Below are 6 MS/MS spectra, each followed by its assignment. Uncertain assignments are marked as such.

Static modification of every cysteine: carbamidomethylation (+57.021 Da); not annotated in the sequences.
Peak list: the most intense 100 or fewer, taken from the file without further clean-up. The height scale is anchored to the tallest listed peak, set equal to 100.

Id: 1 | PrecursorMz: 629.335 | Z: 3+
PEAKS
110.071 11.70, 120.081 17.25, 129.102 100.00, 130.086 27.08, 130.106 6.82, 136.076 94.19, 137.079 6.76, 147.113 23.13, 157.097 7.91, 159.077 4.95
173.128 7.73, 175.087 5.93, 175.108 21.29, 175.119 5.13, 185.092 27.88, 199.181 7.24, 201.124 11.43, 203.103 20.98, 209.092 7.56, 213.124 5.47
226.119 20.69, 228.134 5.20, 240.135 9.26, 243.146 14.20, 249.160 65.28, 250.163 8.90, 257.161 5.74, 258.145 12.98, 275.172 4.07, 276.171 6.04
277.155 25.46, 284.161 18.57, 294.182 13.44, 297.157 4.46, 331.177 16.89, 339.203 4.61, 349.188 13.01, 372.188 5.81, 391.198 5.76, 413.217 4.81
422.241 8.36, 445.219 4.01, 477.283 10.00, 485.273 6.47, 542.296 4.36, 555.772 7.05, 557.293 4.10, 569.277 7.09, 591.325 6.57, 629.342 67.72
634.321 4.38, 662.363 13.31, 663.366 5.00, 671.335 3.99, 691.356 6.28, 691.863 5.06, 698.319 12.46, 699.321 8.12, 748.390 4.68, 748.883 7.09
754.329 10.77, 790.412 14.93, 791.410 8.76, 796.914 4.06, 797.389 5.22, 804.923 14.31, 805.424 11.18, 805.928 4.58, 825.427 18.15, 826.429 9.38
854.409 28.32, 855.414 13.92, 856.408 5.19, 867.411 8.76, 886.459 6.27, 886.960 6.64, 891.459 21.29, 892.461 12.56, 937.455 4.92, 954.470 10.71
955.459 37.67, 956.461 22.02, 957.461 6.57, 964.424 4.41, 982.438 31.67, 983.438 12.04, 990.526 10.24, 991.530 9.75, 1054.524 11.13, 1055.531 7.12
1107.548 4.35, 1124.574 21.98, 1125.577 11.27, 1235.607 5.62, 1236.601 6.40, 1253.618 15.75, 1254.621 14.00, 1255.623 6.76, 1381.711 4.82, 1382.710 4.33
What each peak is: [(147.113, "y1"), (349.188, "y2"), (477.283, "y3"), (591.325, "y4"), (662.363, "y5"), (825.427, "y6"), (413.217, "y6^2+"), (954.470, "y7"), (1124.574, "y9"), (1253.618, "y10"), (1381.711, "y11"), (691.356, "y11^2+"), (804.923, "y13^2+"), (886.459, "y14^2+"), (277.155, "b2"), (129.102, "y1-H2O"), (130.086, "y1-NH3"), (331.177, "y2-H2O"), (1107.548, "y9-NH3"), (1235.607, "y10-H2O"), (1236.601, "y10-NH3"), (249.160, "a2"), (372.188, "int. NKE"), (391.198, "int. YLN"), (445.219, "int. NKW[+15.9949]"), (485.273, "int. LNKE"), (136.076, "imm(Y)"), (130.106, "y1-H2O isotope"), (137.079, "imm(Y) isotope"), (250.163, "a2 isotope"), (663.366, "y5 isotope"), (691.863, "y11^2+ isotope"), (805.424, "y13^2+ isotope"), (805.928, "y13^2+ 2nd isotope"), (826.429, "y6 isotope"), (886.960, "y14^2+ isotope"), (955.459, "y7 isotope"), (956.461, "y7 2nd isotope"), (957.461, "y7 3rd isotope"), (1125.577, "y9 isotope"), (1254.621, "y10 isotope"), (1255.623, "y10 2nd isotope"), (1382.710, "y11 isotope")]
Best candidate: LYLNKEGLEYANKW[+15.9949]K isolated at M+1
Posterior probability: 99%
Calculated mass: 1883.9781 Da; Order not fixed by the main ion series: L3-N4, G7-L8

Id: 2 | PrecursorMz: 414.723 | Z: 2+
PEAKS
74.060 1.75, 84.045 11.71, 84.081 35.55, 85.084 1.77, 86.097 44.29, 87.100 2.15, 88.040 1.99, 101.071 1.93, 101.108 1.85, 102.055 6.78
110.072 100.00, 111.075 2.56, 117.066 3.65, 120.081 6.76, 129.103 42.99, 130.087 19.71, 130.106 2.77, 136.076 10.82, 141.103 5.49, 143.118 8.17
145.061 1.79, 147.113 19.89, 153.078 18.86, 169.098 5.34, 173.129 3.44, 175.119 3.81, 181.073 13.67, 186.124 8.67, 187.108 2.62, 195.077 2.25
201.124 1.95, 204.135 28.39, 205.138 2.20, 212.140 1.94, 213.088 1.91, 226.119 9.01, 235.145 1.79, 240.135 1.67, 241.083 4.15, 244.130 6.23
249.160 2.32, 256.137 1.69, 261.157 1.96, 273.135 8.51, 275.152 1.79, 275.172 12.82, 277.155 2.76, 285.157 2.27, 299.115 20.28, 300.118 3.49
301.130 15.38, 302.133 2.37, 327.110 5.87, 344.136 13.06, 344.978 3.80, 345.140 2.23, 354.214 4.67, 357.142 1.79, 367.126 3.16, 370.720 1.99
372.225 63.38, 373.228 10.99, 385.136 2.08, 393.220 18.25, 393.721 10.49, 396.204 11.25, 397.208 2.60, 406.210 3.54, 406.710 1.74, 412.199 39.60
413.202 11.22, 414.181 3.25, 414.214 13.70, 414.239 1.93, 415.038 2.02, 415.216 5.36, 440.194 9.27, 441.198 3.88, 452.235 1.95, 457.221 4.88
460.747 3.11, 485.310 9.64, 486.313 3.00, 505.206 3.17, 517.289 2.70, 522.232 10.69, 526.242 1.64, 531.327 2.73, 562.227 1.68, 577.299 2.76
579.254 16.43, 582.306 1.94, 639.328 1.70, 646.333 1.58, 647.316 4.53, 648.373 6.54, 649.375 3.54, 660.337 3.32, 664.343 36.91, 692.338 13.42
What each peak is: [(147.113, "y1"), (204.135, "y2"), (275.172, "y3"), (372.225, "y4"), (485.310, "y5"), (648.373, "y6"), (129.103, "y1-H2O"), (130.087, "y1-NH3"), (186.124, "y2-H2O"), (187.108, "y2-NH3"), (354.214, "y4-H2O"), (226.119, "int. PAG"), (84.081, "imm(K-NH3)"), (86.097, "imm(L/I)"), (101.108, "imm(K)"), (110.072, "imm(H)"), (136.076, "imm(Y)"), (85.084, "imm(K-NH3) isotope"), (87.100, "imm(L/I) isotope"), (111.075, "imm(H) isotope"), (130.106, "y1-H2O isotope"), (205.138, "y2 isotope"), (373.228, "y4 isotope"), (486.313, "y5 isotope"), (649.375, "y6 isotope")]
Best candidate: [+42.0106]-HYIPAGK isolated at M+1
Posterior probability: 90%
Calculated mass: 826.4337 Da; Order not fixed by the main ion series: none

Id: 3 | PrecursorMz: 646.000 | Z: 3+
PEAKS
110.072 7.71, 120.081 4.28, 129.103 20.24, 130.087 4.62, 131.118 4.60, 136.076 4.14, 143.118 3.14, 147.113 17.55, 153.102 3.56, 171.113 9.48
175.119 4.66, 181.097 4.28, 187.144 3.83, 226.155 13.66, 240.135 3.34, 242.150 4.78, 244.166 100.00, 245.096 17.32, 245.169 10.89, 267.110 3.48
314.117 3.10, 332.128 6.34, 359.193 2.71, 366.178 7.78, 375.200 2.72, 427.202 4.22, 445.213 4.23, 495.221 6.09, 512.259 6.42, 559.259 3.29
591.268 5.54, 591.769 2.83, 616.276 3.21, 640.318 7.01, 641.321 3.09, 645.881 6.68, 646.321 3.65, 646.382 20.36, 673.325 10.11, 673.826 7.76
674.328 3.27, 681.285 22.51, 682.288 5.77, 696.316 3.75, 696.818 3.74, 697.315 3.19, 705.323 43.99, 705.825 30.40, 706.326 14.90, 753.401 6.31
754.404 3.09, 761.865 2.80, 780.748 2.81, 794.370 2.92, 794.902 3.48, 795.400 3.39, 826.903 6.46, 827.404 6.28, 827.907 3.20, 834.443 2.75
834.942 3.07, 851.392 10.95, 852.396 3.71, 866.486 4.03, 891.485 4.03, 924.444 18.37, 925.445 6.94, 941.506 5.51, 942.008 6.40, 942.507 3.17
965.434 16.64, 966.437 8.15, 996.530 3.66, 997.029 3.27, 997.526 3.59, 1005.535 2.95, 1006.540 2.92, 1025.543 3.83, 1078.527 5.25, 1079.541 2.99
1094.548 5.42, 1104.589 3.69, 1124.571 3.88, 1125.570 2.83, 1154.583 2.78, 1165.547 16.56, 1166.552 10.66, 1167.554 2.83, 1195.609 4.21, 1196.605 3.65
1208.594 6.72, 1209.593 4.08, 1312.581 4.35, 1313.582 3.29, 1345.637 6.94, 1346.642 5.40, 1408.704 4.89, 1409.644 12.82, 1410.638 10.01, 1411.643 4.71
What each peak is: [(147.113, "y1"), (244.166, "y2"), (359.193, "y3"), (924.444, "y8"), (1094.548, "y10"), (1208.594, "y11"), (1408.704, "y13"), (826.903, "y15^2+"), (171.113, "b2"), (129.103, "y1-H2O"), (130.087, "y1-NH3"), (226.155, "y2-H2O"), (794.902, "y15-CH4SO^2+"), (153.102, "b2-H2O"), (143.118, "a2"), (314.117, "int. PM[+15.9949]S-H2O"), (332.128, "int. PM[+15.9949]S"), (366.178, "int. HID"), (445.213, "int. LPM[+15.9949]S"), (495.221, "int. EHID"), (559.259, "int. PM[+15.9949]SIN"), (616.276, "int. PM[+15.9949]SING"), (110.072, "imm(H)"), (245.169, "y2 isotope"), (795.400, "y15-CH4SO^2+ isotope"), (827.404, "y15^2+ isotope"), (827.907, "y15^2+ 2nd isotope"), (925.445, "y8 isotope"), (1209.593, "y11 isotope")]
Best candidate: IGLPM[+15.9949]SINGIGEEHIDPK
Posterior probability: 99%
Calculated mass: 1934.9772 Da; Order not fixed by the main ion series: I1-G2, P4-M5, S6-I7, G9-I10, G11-I15

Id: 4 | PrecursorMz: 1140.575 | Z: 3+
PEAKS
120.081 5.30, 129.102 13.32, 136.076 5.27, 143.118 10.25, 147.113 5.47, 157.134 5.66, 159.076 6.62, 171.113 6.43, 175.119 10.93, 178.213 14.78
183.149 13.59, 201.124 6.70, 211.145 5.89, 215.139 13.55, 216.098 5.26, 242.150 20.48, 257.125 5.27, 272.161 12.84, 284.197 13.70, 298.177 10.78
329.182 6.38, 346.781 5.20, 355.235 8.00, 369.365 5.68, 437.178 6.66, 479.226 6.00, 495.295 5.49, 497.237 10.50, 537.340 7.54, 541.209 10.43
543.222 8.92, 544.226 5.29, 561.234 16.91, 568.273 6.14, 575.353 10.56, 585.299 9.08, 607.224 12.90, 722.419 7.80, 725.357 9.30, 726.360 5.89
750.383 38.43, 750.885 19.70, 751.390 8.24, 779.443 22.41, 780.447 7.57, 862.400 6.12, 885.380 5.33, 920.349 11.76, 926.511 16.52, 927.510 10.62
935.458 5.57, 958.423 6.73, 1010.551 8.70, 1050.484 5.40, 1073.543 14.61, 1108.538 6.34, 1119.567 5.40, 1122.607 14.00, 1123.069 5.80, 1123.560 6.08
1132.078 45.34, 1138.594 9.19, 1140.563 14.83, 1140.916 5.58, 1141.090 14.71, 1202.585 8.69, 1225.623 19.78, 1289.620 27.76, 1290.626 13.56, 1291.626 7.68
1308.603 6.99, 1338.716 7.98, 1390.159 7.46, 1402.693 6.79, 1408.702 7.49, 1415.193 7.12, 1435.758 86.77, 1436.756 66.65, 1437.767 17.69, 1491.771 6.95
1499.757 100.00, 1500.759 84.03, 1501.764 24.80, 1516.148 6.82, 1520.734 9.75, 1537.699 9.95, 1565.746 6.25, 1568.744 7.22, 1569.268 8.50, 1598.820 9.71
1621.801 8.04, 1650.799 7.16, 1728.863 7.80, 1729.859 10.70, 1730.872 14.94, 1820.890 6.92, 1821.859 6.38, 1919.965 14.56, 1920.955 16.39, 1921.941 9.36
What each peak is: no assignments
Best candidate: no peptide assigned

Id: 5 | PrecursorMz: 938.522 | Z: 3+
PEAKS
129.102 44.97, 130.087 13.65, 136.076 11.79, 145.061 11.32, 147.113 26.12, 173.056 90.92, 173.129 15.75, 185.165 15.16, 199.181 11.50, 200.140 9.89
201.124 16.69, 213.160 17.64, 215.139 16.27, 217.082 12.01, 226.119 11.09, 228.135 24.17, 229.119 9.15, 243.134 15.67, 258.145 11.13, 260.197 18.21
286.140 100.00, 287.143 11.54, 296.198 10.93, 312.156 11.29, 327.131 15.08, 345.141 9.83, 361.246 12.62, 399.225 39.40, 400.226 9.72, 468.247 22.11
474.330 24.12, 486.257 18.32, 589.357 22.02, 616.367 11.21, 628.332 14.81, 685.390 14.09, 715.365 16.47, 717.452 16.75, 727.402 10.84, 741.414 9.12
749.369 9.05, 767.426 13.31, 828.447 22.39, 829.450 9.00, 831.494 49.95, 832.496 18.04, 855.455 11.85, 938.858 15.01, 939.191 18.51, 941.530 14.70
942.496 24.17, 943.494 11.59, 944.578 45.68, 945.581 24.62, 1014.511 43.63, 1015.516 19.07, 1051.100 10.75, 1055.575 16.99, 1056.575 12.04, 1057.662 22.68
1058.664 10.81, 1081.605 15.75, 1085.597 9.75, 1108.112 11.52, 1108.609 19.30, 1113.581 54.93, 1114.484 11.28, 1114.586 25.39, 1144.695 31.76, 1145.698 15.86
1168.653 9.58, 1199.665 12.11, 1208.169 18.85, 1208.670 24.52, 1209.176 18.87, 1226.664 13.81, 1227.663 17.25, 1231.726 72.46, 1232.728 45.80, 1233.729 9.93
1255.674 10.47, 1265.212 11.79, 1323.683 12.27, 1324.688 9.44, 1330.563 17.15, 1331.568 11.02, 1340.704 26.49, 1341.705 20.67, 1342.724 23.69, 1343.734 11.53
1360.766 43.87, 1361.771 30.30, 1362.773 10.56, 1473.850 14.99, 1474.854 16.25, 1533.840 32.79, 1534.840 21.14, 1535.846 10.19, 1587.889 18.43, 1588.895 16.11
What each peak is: [(147.113, "y1"), (260.197, "y2"), (361.246, "y3"), (474.330, "y4"), (589.357, "y5"), (717.452, "y6"), (831.494, "y7"), (944.578, "y8"), (1057.662, "y9"), (1144.695, "y10"), (1231.726, "y11"), (616.367, "y11^2+"), (1360.766, "y12"), (1473.850, "y13"), (1587.889, "y14"), (1108.112, "y20^2+"), (1208.169, "y22^2+"), (1226.664, "b22^2+"), (129.102, "y1-H2O"), (130.087, "y1-NH3"), (1199.665, "y22-NH3^2+"), (832.496, "y7 isotope"), (945.581, "y8 isotope"), (1058.664, "y9 isotope"), (1108.609, "y20^2+ isotope"), (1145.698, "y10 isotope"), (1208.670, "y22^2+ isotope"), (1209.176, "y22^2+ 2nd isotope"), (1232.728, "y11 isotope"), (1233.729, "y11 2nd isotope"), (1361.771, "y12 isotope"), (1362.773, "y12 2nd isotope"), (1474.854, "y13 isotope"), (1588.895, "y14 isotope")]
Best candidate: [+42.0106]-EILSLDKGDVLNLESSLINKDLTLK isolated at M+1
Posterior probability: 98%
Calculated mass: 2811.5481 Da; Order not fixed by the main ion series: E1-L3, S4-L5, D6-L11

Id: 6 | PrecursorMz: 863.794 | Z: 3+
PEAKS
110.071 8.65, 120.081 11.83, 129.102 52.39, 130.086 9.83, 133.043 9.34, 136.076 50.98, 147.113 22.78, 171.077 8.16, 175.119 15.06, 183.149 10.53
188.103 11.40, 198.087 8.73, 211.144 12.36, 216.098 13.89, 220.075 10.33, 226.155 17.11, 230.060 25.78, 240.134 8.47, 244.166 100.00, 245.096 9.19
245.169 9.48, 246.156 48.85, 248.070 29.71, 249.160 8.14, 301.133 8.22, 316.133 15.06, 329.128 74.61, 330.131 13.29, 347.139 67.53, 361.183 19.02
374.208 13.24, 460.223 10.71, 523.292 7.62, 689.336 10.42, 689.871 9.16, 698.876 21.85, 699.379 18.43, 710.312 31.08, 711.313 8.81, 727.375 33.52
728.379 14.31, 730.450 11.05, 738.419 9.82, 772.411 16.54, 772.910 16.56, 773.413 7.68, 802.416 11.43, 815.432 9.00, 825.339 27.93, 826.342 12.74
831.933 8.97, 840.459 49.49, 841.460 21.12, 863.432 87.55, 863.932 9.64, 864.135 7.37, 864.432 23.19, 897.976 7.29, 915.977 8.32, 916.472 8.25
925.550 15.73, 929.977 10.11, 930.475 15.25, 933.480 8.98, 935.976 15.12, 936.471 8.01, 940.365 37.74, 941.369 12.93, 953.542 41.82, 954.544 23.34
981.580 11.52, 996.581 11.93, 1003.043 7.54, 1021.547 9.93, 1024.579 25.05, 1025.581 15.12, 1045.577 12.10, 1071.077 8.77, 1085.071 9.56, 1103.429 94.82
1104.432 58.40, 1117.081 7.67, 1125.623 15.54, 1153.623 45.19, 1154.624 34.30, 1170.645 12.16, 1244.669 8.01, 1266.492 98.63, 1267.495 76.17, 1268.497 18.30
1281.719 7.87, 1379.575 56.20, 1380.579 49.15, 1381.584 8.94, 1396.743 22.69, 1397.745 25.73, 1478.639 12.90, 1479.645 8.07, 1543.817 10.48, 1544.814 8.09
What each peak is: [(147.113, "y1"), (244.166, "y2"), (730.450, "y6"), (1045.577, "y9"), (523.292, "y9^2+"), (727.375, "b6"), (840.459, "b7"), (953.542, "b8"), (1024.579, "b9"), (1153.623, "b10"), (1281.719, "b11"), (1396.743, "b12"), (698.876, "b12^2+"), (1543.817, "b13"), (772.411, "b13^2+"), (929.977, "b16^2+"), (129.102, "y1-H2O"), (130.086, "y1-NH3"), (226.155, "y2-H2O"), (981.580, "y9-CH4SO"), (689.871, "b12-H2O^2+"), (699.379, "a6"), (925.550, "a8"), (996.581, "a9"), (1125.623, "a10"), (316.133, "int. PM[+15.9949]A"), (330.131, "int. AEE"), (374.208, "int. PLY"), (689.336, "int. PM[+15.9949]APLY"), (120.081, "imm(F)"), (136.076, "imm(Y)"), (245.169, "y2 isotope"), (728.379, "b6 isotope"), (772.910, "b13^2+ isotope"), (773.413, "b13^2+ 2nd isotope"), (841.460, "b7 isotope"), (930.475, "b16^2+ isotope"), (954.544, "b8 isotope"), (1025.581, "b9 isotope"), (1154.624, "b10 isotope"), (1397.745, "b12 isotope"), (1544.814, "b13 isotope")]
Best candidate: LRQAEEIIAEKDFPM[+15.9949]APLYIPK isolated at M+1
Posterior probability: 90%
Calculated mass: 2587.3720 Da; Order not fixed by the main ion series: L1-E6, P14-A16, P17-I20

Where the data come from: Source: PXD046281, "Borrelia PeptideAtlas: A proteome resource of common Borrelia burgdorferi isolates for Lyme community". Sample source (organism): Borreliella burgdorferi.